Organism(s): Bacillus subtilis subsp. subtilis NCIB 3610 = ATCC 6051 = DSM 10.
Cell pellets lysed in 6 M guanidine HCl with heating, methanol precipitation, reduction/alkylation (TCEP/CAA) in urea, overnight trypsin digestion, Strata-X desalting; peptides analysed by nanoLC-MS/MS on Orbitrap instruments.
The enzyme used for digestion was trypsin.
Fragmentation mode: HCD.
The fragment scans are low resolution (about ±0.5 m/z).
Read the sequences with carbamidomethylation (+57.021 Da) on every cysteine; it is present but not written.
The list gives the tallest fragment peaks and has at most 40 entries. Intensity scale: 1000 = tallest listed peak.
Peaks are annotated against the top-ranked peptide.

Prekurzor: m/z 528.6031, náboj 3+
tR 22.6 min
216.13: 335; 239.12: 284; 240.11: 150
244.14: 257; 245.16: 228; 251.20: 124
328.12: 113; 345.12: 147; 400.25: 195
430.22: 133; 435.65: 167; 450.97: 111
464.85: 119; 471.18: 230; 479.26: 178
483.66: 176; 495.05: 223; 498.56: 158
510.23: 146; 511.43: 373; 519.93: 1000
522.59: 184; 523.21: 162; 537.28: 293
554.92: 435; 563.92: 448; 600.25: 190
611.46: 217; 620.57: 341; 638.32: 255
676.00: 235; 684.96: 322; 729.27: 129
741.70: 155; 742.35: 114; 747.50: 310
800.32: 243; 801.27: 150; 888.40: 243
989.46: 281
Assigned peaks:
ion	m/z
b2	216.13
y2	244.14
b3-NH3	328.12
b3	345.12
y3	400.25
a4	430.22
y7-H2O²⁺	435.65
b8-H2O²⁺	464.85
y12³⁺ or y8²⁺	495.05
parent-H2O³⁺	522.59
y4	537.28
y9-H2O²⁺	554.92
y9²⁺	563.92
y10-H2O²⁺	611.46
y10²⁺	620.57
y5	638.32
y11-H2O²⁺	676.00
y11²⁺	684.96
y12²⁺	741.70
y7	888.40
y8	989.46
Match: TNELHTSYTHRPK, probability 0.99
Formula: C68H106N22O22
Monoisotopic mass: 1582.7852 Da
Bond coverage: 10 of 12
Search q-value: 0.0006
Source protein: Asparagine synthetase [glutamine-hydrolyzing] 2 (asnH, P42113)
Protein positions: 519-531
Organism: Bacillus subtilis
Measured neutral mass: 1582.787 Da
Peptide ends: one end was not made by the enzyme